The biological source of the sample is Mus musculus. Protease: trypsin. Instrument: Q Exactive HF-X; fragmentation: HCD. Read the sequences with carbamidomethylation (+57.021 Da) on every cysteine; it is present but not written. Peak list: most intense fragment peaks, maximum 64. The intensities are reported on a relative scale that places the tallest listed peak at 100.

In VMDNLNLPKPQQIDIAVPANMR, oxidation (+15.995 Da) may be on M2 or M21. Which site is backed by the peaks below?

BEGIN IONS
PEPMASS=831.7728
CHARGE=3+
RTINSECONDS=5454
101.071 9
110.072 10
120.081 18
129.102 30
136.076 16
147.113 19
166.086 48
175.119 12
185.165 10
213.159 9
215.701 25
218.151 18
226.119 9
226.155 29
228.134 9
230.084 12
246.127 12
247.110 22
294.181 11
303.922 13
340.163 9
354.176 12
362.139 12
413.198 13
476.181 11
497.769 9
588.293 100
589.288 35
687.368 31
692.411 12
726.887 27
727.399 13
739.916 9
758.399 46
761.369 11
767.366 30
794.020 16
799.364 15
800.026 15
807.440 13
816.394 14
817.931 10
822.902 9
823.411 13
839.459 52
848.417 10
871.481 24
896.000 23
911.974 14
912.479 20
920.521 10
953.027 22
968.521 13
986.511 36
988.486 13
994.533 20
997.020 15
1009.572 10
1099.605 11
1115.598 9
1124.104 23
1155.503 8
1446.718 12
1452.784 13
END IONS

Result: site M2, VM(ox)DNLNLPKPQQIDIAVPANMR. Take y5 at 588.293, y7 at 758.399 and y15++ at 839.459: this evidence fits M2 and not M21.

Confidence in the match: almost certain, 99%
Assignments: 101.071 immonium Q; 175.119 y1; 226.119 int PQ; 226.155 int PK; 228.134 int NL; 246.127 y4++; 247.110 b2; 354.176 int PQQ; 362.139 b3; 476.181 b4; 588.293 y5; 687.368 y6; 692.411 int PKPQQI; 726.887 y13++; 758.399 y7; 799.364 b7-NH3; 816.394 b7; 839.459 y15++; 871.481 y8; 896.000 y16++; 953.027 y17++; 986.511 y9; 1009.572 y18++; 1099.605 y10; 1115.598 y20-NH3++; 1124.104 y20++; 1452.784 y13